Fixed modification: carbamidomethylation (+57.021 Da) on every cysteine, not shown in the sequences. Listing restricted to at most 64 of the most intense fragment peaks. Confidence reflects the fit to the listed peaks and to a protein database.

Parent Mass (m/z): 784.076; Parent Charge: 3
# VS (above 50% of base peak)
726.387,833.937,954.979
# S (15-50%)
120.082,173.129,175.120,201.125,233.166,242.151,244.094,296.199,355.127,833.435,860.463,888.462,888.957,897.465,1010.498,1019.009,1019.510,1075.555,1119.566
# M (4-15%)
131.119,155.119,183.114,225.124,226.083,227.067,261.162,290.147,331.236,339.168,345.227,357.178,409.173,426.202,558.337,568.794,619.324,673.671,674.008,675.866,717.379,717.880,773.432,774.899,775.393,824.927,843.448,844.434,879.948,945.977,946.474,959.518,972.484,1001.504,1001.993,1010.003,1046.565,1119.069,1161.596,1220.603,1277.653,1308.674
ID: LSLQDQVDTLTFQSQSLRDR, 99%
Molecular formula: C99H164N30O36 | Monoisotopic mass: 2349.1925 Da | Matched intensity: 76% | Taxon: Homo sapiens | Precursor neutral mass: 2349.206 Da
Peak assignments: [(120.082, "imm. F"), (173.129, "a(2)"), (175.120, "y(1)"), (183.114, "b(2)-H2O"), (201.125, "b(2)"), (242.151, "int. LQ"), (244.094, "int. QD"), (290.147, "y(2)"), (296.199, "b(3)-H2O"), (357.178, "int. LQD"), (568.794, "y(9)²⁺"), (619.324, "y(10)²⁺"), (675.866, "y(11)²⁺"), (717.379, "y(12)-H2O²⁺"), (717.880, "y(12)-NH3²⁺"), (726.387, "y(12)²⁺"), (774.899, "y(13)-H2O²⁺"), (775.393, "y(13)-NH3²⁺"), (824.927, "y(14)-NH3²⁺"), (833.435, "y(14)²⁺"), (833.937, "y(14)²⁺ 13C"), (843.448, "y(7)-H2O"), (844.434, "y(7)-NH3"), (888.462, "y(15)-H2O²⁺"), (888.957, "y(15)-NH3²⁺"), (897.465, "y(15)²⁺"), (945.977, "y(16)-H2O²⁺"), (946.474, "y(16)-NH3²⁺"), (954.979, "y(16)²⁺"), (972.484, "y(8)-NH3"), (1010.003, "y(17)-H2O²⁺"), (1010.498, "y(17)-NH3²⁺"), (1019.009, "y(17)²⁺"), (1019.510, "y(17)²⁺ 13C"), (1075.555, "y(18)²⁺"), (1119.069, "y(19)²⁺"), (1119.566, "y(9)-NH3"), (1220.603, "y(10)-NH3")]

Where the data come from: organism=Homo sapiens. The protein sample was treated with trypsin for digestion. Peptides were fragmented with HCD.